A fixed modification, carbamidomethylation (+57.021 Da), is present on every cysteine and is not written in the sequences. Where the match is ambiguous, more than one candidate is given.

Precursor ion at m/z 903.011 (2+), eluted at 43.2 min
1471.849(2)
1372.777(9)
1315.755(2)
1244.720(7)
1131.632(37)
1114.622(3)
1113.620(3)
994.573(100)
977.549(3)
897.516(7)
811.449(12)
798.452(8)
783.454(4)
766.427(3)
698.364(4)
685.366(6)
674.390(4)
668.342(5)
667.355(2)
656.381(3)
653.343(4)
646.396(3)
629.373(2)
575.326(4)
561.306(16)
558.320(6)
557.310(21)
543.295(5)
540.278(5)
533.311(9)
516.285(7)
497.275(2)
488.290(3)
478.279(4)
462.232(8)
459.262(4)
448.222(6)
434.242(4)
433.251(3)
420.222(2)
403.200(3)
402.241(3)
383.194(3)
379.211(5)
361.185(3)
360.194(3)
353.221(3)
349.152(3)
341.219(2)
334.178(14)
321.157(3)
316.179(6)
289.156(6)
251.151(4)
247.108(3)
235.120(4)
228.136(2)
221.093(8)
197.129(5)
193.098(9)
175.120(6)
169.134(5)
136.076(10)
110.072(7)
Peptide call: GYIVGAIHPVIQPVGQ[Deamidated]R [very high]
Mods: deamidation on Q16
Explained intensity: 78%
Bonds covered: 13 of 16
Measured neutral mass: 1804.007 Da
Order taken from the database: G1-Y2, P13-V14, G15-Q16
Peak identities: 175.12 y1, 361.19 y3, 557.31 y5, 685.37 y6, 798.45 y7, 897.52 y8, 994.57 y9, 1131.63 y10, 1244.72 y11, 1315.76 y12, 1372.78 y13, 1471.85 y14, 221.09 b2, 334.18 b3, 433.25 b4, 561.31 b6, 674.39 b7, 811.45 b8, 540.28 y5-NH3, 668.34 y6-NH3, 977.55 y9-NH3, 543.30 b6-H2O, 656.38 b7-H2O, 193.10 a2, 533.31 a6, 646.40 a7, 783.45 a8, 169.13 internal PV-CO, 197.13 internal PV, 228.14 internal VGA, 235.12 internal HP, 251.15 internal IH, 341.22 internal VIQ, 379.21 internal GAIH, 383.19 internal PVGQ[Deamidated], 110.07 imm(H), 136.08 imm(Y)

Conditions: The sample was prepared from Homo sapiens. The digesting enzyme was trypsin. Ions fragmented via HCD.